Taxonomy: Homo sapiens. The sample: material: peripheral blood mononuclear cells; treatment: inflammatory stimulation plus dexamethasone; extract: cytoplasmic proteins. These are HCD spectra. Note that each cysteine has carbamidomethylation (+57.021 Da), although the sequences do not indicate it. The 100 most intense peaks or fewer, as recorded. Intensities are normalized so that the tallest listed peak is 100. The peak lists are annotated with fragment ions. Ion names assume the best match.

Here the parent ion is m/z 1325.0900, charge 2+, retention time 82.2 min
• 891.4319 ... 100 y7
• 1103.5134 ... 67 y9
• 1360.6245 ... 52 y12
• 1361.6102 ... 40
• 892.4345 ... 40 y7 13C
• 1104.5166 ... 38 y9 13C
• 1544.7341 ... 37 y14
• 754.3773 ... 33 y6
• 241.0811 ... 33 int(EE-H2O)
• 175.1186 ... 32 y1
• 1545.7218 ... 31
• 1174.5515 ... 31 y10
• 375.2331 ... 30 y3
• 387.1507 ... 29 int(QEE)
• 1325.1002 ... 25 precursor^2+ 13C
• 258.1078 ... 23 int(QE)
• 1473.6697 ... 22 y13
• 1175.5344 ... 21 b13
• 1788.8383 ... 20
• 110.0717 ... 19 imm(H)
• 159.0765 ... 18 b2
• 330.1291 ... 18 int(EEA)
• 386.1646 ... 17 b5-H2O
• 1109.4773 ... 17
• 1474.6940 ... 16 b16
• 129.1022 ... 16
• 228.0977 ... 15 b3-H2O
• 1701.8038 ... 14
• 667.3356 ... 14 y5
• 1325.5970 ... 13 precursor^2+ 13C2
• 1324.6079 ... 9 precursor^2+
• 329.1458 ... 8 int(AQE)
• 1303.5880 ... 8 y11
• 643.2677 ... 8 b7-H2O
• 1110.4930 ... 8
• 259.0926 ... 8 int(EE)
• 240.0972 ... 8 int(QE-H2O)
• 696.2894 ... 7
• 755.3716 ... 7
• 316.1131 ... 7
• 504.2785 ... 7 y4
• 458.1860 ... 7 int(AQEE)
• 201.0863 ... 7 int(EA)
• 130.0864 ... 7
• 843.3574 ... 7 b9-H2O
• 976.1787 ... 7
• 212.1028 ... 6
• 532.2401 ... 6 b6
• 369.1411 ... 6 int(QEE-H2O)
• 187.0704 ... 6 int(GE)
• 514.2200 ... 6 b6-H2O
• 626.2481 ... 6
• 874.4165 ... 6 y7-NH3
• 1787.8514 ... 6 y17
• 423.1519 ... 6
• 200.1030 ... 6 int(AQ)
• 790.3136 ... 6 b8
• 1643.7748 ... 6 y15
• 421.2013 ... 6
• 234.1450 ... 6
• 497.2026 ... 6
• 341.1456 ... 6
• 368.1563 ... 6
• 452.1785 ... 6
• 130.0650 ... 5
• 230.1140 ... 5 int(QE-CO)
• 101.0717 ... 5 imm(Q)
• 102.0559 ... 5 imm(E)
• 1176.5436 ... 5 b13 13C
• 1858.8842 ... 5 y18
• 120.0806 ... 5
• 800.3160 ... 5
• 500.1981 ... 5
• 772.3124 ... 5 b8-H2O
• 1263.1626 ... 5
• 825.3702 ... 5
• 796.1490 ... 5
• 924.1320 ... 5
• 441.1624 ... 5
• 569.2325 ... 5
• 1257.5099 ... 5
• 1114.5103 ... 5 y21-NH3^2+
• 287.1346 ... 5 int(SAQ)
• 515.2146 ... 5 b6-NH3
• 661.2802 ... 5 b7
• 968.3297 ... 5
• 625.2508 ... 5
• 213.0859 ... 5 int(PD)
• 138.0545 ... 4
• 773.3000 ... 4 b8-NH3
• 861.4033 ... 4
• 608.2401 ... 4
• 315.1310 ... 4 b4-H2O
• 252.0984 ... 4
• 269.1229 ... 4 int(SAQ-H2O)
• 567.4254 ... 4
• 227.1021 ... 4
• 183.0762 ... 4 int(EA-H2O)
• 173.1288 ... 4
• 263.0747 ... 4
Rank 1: TGSSAQEEASGVALGEAPDHSYESLR with an M+1 precursor (probable)
Modifications: none; Calculated mass: 2647.1998 Da; Matched intensity: 74%; Cleavages seen: 18 of 25; Species: Homo sapiens; Observed mass: 2648.165 Da (M+1 peak); Order not shown by the fragments: T1-G2, S3-Q6, S10-G11, P18-D19, S24-L25